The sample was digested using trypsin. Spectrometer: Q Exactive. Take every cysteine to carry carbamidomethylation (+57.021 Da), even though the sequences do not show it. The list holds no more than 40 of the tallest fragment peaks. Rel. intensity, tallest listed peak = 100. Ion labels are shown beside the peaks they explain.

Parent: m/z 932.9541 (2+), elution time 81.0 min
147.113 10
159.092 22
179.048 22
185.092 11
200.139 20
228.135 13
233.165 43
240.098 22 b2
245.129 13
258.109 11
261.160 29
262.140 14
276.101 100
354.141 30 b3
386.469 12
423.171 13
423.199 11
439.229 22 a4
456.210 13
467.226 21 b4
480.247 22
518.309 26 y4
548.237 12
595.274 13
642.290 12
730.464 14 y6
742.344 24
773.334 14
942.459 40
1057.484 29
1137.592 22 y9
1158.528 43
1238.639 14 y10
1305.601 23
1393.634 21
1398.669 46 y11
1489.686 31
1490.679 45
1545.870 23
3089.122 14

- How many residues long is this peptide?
  A total of 15 residues.

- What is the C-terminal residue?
  Valine, written V.

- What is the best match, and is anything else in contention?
  1. [Gln->pyro-Glu]-QQNICTYEDVIRPFV (prob. 99%)

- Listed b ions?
  b2, b3 and b4.

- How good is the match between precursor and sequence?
  That is an error of +6.0 ppm, since the calculated m/z is 932.9485.